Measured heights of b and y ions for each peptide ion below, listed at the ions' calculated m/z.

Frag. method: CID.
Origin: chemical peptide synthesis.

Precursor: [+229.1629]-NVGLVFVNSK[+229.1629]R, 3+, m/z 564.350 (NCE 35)
<pre>
175.119 | 9 <y1>;
266.692 | 2 <y2(2+)>;
310.208 | 5 <y3(2+)>;
344.213 | 33 <b1>;
367.230 | 7 <y4(2+)>;
416.764 | 7 <y5(2+)>;
443.282 | 21 <b2>;
490.298 | 21 <y6(2+)>;
500.303 | 26 <b3>;
532.377 | 9 <y2>;
539.832 | 19 <y7(2+)>;
596.374 | 9 <y8(2+)>;
613.387 | 72 <b4>;
619.409 | 7 <y3>;
624.885 | 84 <y9(2+)>;
674.419 | 74 <y10(2+)>;
712.456 | 100 <b5>;
733.452 | 16 <y4>;
758.966 | 79 <b10(2+)>;
832.520 | 14 <y5>;
859.524 | 42 <b6>;
958.592 | 9 <b7>;
979.589 | 19 <y6>;
1072.635 | 5 <b8>;
1078.657 | 9 <y7>;
1191.741 | 5 <y8>;
1248.763 | 5 <y9>
</pre>

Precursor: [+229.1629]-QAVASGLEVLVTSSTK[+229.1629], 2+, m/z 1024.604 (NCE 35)
<pre>
358.229 | 35 <b1>;
376.276 | 15 <y1>;
429.266 | 57 <b2>;
477.323 | 17 <y2>;
528.334 | 71 <b3>;
564.355 | 24 <y3>;
599.371 | 51 <b4>;
651.387 | 48 <y4>;
686.403 | 36 <b5>;
725.422 | 8 <y12(2+)>;
743.425 | 36 <b6>;
752.435 | 100 <y5>;
851.504 | 74 <y6>;
856.509 | 51 <b7>;
964.588 | 90 <y7>;
985.552 | 91 <b8>;
1063.656 | 57 <y8>;
1084.620 | 90 <b9>;
1192.699 | 54 <y9>;
1197.704 | 85 <b10>;
1296.772 | 72 <b11>;
1305.783 | 19 <y10>;
1362.804 | 60 <y11>;
1397.820 | 19 <b12>;
1449.836 | 66 <y12>;
1484.852 | 4 <b13>;
1520.873 | 84 <y13>;
1571.884 | 2 <b14>;
1619.942 | 28 <y14>;
1672.932 | 5 <b15>;
1690.979 | 34 <y15>
</pre>

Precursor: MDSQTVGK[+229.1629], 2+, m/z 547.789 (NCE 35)
<pre>
247.075 | 2 <b2>;
376.276 | 9 <y1>;
381.240 | 2 <y5(2+)>;
424.756 | 4 <y6(2+)>;
433.297 | 100 <y2>;
462.165 | 7 <b4>;
482.269 | 1 <y7(2+)>;
532.366 | 23 <y3>;
563.213 | 7 <b5>;
633.413 | 14 <y4>;
662.281 | 41 <b6>;
719.303 | 3 <b7>;
761.472 | 1 <y5>;
848.504 | 1 <y6>
</pre>

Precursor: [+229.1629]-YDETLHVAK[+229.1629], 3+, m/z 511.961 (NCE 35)
<pre>
342.224 | 30 <y4(2+)>;
376.276 | 18 <y1>;
393.234 | 2 <b1>;
398.766 | 1 <y5(2+)>;
447.313 | 100 <y2>;
449.290 | 8 <y6(2+)>;
494.750 | 76 <b6(2+)>;
508.260 | 3 <b2>;
544.285 | 38 <b7(2+)>;
546.381 | 62 <y3>;
571.324 | 1 <y8(2+)>;
579.803 | 6 <b8(2+)>;
637.303 | 7 <b3>;
683.440 | 6 <y4>;
738.351 | 8 <b4>;
851.435 | 53 <b5>;
988.494 | 1 <b6>
</pre>

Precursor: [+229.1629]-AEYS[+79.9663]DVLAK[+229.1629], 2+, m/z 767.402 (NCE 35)
<pre>
301.207 | 10 <b1>;
330.236 | 2 <y4(2+)>;
376.276 | 74 <y1>;
430.250 | 37 <b2>;
447.313 | 37 <y2>;
471.249 | 2 <y6(2+)>;
552.781 | 6 <y7(2+)>;
560.397 | 38 <y3>;
593.313 | 31 <b3>;
617.302 | 12 <y8(2+)>;
659.465 | 100 <y4>;
760.312 | 2 <b4>;
774.492 | 29 <y5>;
875.339 | 38 <b5>;
941.491 | 8 <y6>;
974.407 | 17 <b6>;
1087.491 | 15 <b7>;
1104.554 | 7 <y7>;
1158.528 | 18 <b8>;
1233.597 | 1 <y8>
</pre>

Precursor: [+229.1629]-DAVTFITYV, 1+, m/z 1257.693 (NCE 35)
<pre>
416.234 | 8 <b2>;
515.303 | 18 <b3>;
616.350 | 21 <b4>;
763.419 | 57 <b5>;
876.503 | 100 <b6>;
977.551 | 58 <b7>;
1140.614 | 25 <b8>
</pre>

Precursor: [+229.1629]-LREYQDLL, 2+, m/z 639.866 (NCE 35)
<pre>
396.234 | 1 <b4(2+)>;
460.264 | 3 <b5(2+)>;
499.355 | 1 <b2>;
517.777 | 100 <b6(2+)>;
574.319 | 16 <b7(2+)>;
628.398 | 1 <b3>;
791.461 | 1 <b4>;
919.520 | 2 <b5>;
936.479 | 1 <y7>;
1034.547 | 3 <b6>
</pre>

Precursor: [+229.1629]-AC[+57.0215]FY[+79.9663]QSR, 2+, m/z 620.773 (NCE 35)
<pre>
175.119 | 8 <y1>;
262.151 | 21 <y2>;
301.207 | 51 <b1>;
317.123 | 1 <y4(2+)>;
390.210 | 15 <y3>;
461.238 | 52 <b2>;
470.673 | 11 <y6(2+)>;
608.306 | 74 <b3>;
633.239 | 20 <y4>;
780.308 | 45 <y5>;
851.336 | 73 <b4>;
940.338 | 48 <y6>;
979.395 | 100 <b5>;
1066.427 | 52 <b6>
</pre>

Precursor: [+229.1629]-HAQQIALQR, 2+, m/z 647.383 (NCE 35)
<pre>
303.178 | 4 <y2>;
347.695 | 43 <b4(2+)>;
364.724 | 2 <y6(2+)>;
367.229 | 33 <b1>;
404.237 | 24 <b5(2+)>;
416.262 | 9 <y3>;
428.754 | 2 <y7(2+)>;
438.266 | 22 <b2>;
439.756 | 22 <b6(2+)>;
464.272 | 4 <y8(2+)>;
487.299 | 20 <y4>;
496.298 | 11 <b7(2+)>;
560.327 | 9 <b8(2+)>;
566.325 | 30 <b3>;
600.383 | 30 <y5>;
694.383 | 26 <b4>;
728.441 | 22 <y6>;
807.467 | 30 <b5>;
856.500 | 39 <y7>;
878.505 | 33 <b6>;
927.537 | 100 <y8>;
991.589 | 26 <b7>;
1119.647 | 31 <b8>
</pre>

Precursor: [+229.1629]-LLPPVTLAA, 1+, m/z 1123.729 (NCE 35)
<pre>
343.254 | 7 <b1>;
456.338 | 38 <b2>;
553.391 | 3 <b3>;
571.345 | 1 <y6>;
650.444 | 4 <b4>;
668.398 | 100 <y7>;
749.512 | 20 <b5>;
781.482 | 13 <y8>;
850.560 | 26 <b6>;
963.644 | 39 <b7>;
1034.681 | 55 <b8>
</pre>

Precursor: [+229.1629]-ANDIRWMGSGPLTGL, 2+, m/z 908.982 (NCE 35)
<pre>
301.207 | 4 <b1>;
415.250 | 8 <b2>;
500.308 | 4 <y5>;
530.277 | 100 <b3>;
557.329 | 2 <y6>;
558.795 | 2 <b7(2+)>;
587.305 | 3 <b8(2+)>;
587.805 | 2 <y11(2+)>;
630.821 | 2 <b9(2+)>;
643.361 | 7 <b4>;
644.361 | 5 <y7>;
659.332 | 11 <b10(2+)>;
701.383 | 3 <y8>;
707.859 | 19 <b11(2+)>;
758.882 | 4 <y14(2+)>;
764.401 | 20 <b12(2+)>;
799.462 | 9 <b5>;
814.924 | 39 <b13(2+)>;
832.423 | 2 <y9>;
843.435 | 50 <b14(2+)>;
985.542 | 3 <b6>;
1018.503 | 3 <y10>;
1116.582 | 10 <b7>;
1173.604 | 4 <b8>;
1174.604 | 12 <y11>;
1260.636 | 4 <b9>;
1287.688 | 76 <y12>;
1317.657 | 6 <b10>;
1402.715 | 2 <y13>;
1516.758 | 4 <y14>;
1527.794 | 3 <b12>
</pre>

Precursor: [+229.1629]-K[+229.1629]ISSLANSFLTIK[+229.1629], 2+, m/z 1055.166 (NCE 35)
<pre>
376.276 | 78 <y1>;
489.360 | 36 <y2>;
529.852 | 6 <b6(2+)>;
586.874 | 23 <b7(2+)>;
587.428 | 92 <b1>;
590.407 | 82 <y3>;
630.390 | 30 <b8(2+)>;
700.512 | 40 <b2>;
703.492 | 68 <y4>;
760.466 | 52 <b10(2+)>;
761.956 | 1 <y12(2+)>;
787.544 | 23 <b3>;
810.990 | 29 <b11(2+)>;
850.560 | 19 <y5>;
867.532 | 5 <b12(2+)>;
874.576 | 25 <b4>;
937.592 | 31 <y6>;
987.660 | 48 <b5>;
1058.697 | 17 <b6>;
1122.672 | 38 <y8>;
1172.740 | 35 <b7>;
1235.756 | 23 <y9>;
1259.772 | 23 <b8>;
1322.788 | 31 <y10>;
1406.841 | 38 <b9>;
1409.820 | 77 <y11>;
1519.925 | 100 <b10>;
1522.904 | 74 <y12>;
1620.973 | 57 <b11>;
1734.057 | 49 <b12>
</pre>

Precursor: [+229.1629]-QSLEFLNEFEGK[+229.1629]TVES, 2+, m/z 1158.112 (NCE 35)
<pre>
358.229 | 5 <b1>;
445.261 | 7 <b2>;
558.345 | 9 <b3>;
687.387 | 22 <b4>;
741.388 | 1 <y11(2+)>;
792.466 | 6 <y5>;
834.456 | 16 <b5>;
849.488 | 34 <y6>;
879.443 | 3 <y13(2+)>;
935.985 | 3 <y14(2+)>;
941.012 | 46 <b12(2+)>;
947.540 | 16 <b6>;
978.531 | 11 <y7>;
979.501 | 8 <y15(2+)>;
991.535 | 22 <b13(2+)>;
1041.070 | 21 <b14(2+)>;
1061.583 | 16 <b7>;
1105.591 | 100 <b15(2+)>;
1125.599 | 83 <y8>;
1190.625 | 17 <b8>;
1254.641 | 5 <y9>;
1337.694 | 6 <b9>;
1368.684 | 29 <y10>;
1466.736 | 19 <b10>;
1481.769 | 16 <y11>;
1523.758 | 12 <b11>;
1628.837 | 22 <y12>;
1757.880 | 9 <y13>;
1870.964 | 4 <y14>;
1957.996 | 5 <y15>
</pre>